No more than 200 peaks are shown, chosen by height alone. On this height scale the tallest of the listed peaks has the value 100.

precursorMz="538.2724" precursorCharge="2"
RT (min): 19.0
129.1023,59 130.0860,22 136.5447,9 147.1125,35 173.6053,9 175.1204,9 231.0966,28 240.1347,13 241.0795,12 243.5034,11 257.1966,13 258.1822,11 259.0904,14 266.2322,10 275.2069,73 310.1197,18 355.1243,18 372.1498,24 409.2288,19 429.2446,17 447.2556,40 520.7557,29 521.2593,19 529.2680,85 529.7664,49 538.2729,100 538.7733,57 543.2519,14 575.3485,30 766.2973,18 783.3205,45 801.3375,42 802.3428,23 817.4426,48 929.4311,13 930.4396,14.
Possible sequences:
  EENQKGDKK, probability 0.99
Calculated monoisotopic mass: 1074.5306 Da; Precursor mass error: -0.3 ppm; Backbone bonds with an ion: 5 of 8; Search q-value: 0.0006; Protein match: Bcl-2-associated transcription factor 1 (BCLAF1, Q9NYF8); Protein's organism: Homo sapiens; Residues the ladder does not order: N3-Q4, G6-D7
What each peak is: y1-H2O (129.1023), y1-NH3 (130.0860), y1 (147.1125), a2 (231.0966), b2-H2O (241.0795), y2-H2O (257.1966), y2-NH3 (258.1822), b2 (259.0904), y2 (275.2069), b3-H2O (355.1243), internal ENQ (372.1498), y7^2 (409.2288), y4-H2O (429.2446), y4 (447.2556), p-H2O^2 (529.2680), p-H2O^2 isotope (529.7664), p^2 (538.2729), p^2 isotope (538.7733), y5 (575.3485), b7-H2O (783.3205), b7 (801.3375), b7 isotope (802.3428), y7 (817.4426), b8 (929.4311), b8 isotope (930.4396)

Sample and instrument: The sample was prepared from Homo sapiens. The enzyme used for digestion was trypsin. Spectra from Orbitrap Fusion, fragmentation method HCD.